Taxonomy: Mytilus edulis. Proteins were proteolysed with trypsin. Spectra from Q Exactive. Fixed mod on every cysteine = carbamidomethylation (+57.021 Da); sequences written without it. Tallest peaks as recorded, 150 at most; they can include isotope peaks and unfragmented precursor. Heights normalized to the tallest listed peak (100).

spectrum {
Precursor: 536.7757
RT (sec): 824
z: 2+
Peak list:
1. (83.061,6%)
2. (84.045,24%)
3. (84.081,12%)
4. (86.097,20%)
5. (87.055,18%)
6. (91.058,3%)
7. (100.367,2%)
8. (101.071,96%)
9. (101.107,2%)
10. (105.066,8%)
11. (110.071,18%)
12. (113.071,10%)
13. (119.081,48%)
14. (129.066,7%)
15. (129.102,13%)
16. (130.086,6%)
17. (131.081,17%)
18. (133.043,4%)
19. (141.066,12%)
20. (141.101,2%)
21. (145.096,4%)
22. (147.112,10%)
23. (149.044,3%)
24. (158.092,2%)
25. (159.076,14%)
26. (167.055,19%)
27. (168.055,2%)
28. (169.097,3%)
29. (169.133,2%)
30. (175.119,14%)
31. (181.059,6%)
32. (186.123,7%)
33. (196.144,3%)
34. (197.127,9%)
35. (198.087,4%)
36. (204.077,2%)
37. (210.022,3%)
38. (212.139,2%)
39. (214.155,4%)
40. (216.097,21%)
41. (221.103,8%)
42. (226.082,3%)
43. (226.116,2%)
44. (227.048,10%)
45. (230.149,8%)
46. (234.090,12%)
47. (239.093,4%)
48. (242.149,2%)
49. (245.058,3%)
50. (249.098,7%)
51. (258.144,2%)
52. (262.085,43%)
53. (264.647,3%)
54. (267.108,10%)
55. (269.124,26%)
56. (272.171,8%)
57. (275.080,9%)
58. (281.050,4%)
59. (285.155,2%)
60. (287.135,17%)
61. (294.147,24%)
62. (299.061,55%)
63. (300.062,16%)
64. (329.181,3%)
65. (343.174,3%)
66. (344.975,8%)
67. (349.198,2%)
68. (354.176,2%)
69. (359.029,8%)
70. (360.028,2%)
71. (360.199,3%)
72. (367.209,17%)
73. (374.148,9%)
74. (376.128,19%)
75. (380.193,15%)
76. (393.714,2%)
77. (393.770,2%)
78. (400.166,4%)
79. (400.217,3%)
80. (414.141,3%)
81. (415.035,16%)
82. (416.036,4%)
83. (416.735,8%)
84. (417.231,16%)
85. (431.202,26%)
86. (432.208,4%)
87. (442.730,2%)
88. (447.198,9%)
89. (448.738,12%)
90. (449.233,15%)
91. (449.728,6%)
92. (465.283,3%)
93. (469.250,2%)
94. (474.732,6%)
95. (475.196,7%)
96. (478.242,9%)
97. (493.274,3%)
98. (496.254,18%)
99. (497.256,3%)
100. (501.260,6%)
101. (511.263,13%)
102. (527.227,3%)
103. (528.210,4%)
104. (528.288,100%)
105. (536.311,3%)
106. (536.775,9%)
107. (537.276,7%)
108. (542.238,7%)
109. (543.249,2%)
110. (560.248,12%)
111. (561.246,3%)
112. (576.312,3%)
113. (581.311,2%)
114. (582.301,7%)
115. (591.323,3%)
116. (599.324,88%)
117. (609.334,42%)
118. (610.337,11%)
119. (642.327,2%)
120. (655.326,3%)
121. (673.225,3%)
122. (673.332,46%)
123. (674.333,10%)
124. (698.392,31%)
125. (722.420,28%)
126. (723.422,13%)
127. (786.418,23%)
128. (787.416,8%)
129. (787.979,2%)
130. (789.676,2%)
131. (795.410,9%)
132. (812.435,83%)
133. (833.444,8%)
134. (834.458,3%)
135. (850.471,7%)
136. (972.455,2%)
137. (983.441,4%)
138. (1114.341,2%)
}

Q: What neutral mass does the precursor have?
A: Evaluating 2 × (m/z − 1.00728) gives 1071.537 Da.

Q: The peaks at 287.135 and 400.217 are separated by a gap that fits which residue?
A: The two peaks differ by 113.082; this matches leucine or isoleucine (L/I), residue mass 113.084.

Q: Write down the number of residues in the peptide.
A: Number of residues: 9.

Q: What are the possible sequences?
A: ASQILEHM[Oxidation]K - high, 99%

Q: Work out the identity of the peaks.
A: {"101.071": "Q immonium", "673.332": "y5", "609.334": "y5-CH4SO", "722.420": "y6-CH4SO", "431.202": "y3", "269.124": "b3-H2O", "294.147": "y2", "84.045": "E-H2O immonium", "786.418": "y6", "86.097": "L/I immonium", "110.071": "H immonium", "496.254": "y4-CH4SO", "287.135": "b3", "367.209": "y3-CH4SO", "131.081": "a2", "380.193": "LEH internal", "449.233": "y7-NH3++", "159.076": "b2", "723.422": "y6-CH4SO iso1", "129.102": "y1-H2O", "560.248": "y4", "84.081": "K-NH3 immonium", "448.738": "y7-H2O++", "141.066": "b2-H2O", "610.337": "y5-CH4SO iso1", "674.333": "y5 iso1", "147.112": "y1", "536.775": "prec++", "230.149": "y2-CH4SO", "787.416": "y6 iso1", "850.471": "y7-CH4SO", "537.276": "prec++ iso1", "542.238": "y4-H2O", "130.086": "y1-NH3", "501.260": "y8++", "432.208": "y3 iso1", "414.141": "EHM[Oxidation] internal", "527.227": "LEHM[Oxidation] internal", "400.217": "b4", "329.181": "SQI internal", "493.274": "ILEH internal", "497.256": "y4-CH4SO iso1", "561.246": "y4 iso1", "655.326": "y5-H2O", "101.107": "K immonium", "393.714": "y6++"}
Looks chimeric with: TCNVAPAGQR (2+), giving y1 175.119, b2 262.085, y3 360.199, b3 376.128, b4 475.196, y5 528.288, y6 599.324, y7 698.392, y8 812.435